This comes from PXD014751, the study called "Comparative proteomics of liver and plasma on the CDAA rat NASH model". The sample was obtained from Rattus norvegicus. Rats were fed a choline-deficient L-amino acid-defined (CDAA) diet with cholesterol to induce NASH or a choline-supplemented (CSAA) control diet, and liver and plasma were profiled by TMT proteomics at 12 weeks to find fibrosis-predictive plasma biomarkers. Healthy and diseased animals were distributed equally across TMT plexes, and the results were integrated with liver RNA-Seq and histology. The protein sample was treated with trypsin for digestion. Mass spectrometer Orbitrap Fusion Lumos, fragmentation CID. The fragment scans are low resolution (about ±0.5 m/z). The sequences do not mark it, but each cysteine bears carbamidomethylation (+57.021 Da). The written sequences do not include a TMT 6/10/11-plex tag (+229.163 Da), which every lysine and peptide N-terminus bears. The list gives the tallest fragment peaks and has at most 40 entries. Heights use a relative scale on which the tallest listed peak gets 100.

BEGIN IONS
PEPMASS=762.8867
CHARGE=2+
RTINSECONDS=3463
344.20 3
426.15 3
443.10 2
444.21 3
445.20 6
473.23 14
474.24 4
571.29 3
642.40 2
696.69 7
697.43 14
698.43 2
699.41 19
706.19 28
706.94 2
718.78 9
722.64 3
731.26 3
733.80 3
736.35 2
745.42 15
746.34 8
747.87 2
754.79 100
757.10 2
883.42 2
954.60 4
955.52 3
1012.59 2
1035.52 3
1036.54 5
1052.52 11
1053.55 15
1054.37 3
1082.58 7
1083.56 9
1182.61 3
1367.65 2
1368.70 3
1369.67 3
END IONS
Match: NEPQNAAGAPGRN (confidence 99%)
Mass error: -3.6 ppm
Intensity explained: 49%
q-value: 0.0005
Measured neutral mass: 1523.759 Da
Termini: one end was not made by the enzyme
Order taken from the database: P3-Q4, N5-A6, G8-A9, P10-N13
Labelled peaks: 344.20 (b1), 426.15 (y4-17), 445.20 (a2), 473.23 (b2), 474.24 (b2 iso1), 571.29 (y6), 642.40 (y7), 698.43 (b4), 754.79 (precursor-17^2+), 883.42 (b6), 954.60 (b7), 1035.52 (y11-17), 1052.52 (y11), 1082.58 (b9)